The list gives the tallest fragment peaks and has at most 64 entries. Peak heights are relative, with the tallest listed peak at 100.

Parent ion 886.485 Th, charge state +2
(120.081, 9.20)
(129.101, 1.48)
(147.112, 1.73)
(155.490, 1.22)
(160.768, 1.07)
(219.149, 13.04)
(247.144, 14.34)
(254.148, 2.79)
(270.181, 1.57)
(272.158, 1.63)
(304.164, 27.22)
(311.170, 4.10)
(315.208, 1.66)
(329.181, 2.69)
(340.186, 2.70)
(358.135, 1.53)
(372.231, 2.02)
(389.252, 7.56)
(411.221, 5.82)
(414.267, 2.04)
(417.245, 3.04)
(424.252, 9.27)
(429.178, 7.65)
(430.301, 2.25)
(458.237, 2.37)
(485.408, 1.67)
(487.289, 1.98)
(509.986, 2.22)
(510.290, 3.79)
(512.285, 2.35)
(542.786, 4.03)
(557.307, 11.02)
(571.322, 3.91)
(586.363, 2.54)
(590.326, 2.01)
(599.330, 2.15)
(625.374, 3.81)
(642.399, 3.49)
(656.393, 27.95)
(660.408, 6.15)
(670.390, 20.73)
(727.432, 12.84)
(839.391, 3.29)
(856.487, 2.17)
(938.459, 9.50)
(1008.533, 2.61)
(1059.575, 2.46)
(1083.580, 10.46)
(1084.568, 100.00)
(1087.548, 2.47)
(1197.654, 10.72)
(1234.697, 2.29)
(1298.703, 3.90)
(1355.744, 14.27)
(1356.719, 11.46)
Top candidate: FVGLGTLPMQ[Deamidated]APELAVK - secure, 99%
Calculated monoisotopic mass: 1770.9590 Da; Share of listed intensity explained: 73%; Organism: Homo sapiens; Neutral mass: 1770.955 Da
Assigned peaks: 1084.568 -> y10, 656.393 -> y6, 304.164 -> b3, 670.390 -> b7-H2O, 247.144 -> b2, 219.149 -> a2, 727.432 -> y7, 557.307 -> b6-H2O, 1197.654 -> y11, 120.081 -> immonium F, 429.178 -> int. PMQ[Deamidated]A, 389.252 -> a4, 411.221 -> int. APEL, 542.786 -> y10^2+, 1298.703 -> y12, 510.290 -> int. PELAV, 417.245 -> b4, 254.148 -> int. LGT-H2O, 340.186 -> int. PEL, 329.181 -> int. GLGT, 430.301 -> y4, 599.330 -> y11^2+, 590.326 -> y11-H2O^2+, 147.112 -> y1, 272.158 -> int. LGT, 270.181 -> int. VGL, 129.101 -> y1-H2O

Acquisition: Organism of origin: Homo sapiens. The sample was digested using trypsin. For these spectra the fragmentation method was HCD.